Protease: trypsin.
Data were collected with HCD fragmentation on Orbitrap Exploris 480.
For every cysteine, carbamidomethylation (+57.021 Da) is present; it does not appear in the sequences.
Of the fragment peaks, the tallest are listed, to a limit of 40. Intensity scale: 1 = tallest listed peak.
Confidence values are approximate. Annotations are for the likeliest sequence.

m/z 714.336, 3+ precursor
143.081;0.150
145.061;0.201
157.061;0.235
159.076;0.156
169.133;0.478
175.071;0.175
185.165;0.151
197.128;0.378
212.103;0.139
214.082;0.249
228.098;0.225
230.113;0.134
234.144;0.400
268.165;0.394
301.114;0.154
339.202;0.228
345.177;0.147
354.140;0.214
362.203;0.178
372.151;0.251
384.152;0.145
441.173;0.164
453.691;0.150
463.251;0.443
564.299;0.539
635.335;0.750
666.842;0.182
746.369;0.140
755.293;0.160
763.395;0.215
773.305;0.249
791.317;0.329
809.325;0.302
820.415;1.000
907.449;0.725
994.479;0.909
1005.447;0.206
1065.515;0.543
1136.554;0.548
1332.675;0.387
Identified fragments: y2 +SK (234.144); y3 +Q (362.203); y4 +T (463.251); y5 +T (564.299); y6 +A (635.335); y7 +Q (763.395); y8 +G (820.415); y9 +S (907.449); y10 +S (994.479); y11 +A (1065.515); y12 +A (1136.554); y14 +PV (1332.675); y14^2+ (666.842); b2 +GS (145.061); b10 (809.325); b12 +PV (1005.447); y3-17 (345.177); y7-17 (746.369); b3-18 (214.082); b4-18 (301.114); b5-18 (372.151); b10-18 (791.317); AA internal (143.081); SS-18 internal (157.061); SA internal (159.076); PV-28 internal (169.133); SS internal (175.071); PV internal (197.128); TQ-18 internal (212.103); TQ internal (230.113); APV internal (268.165); APVA internal (339.202)
Call: GSSSASSSSAPVAASSGQATTQSK (prob. 99%)
PTMs: none
Molecular formula: C83H141N27O39
Calculated mass: 2139.9880 Da
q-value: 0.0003
Order not shown by the fragments: G1-S2, S3-A10, P11-V12, S23-K24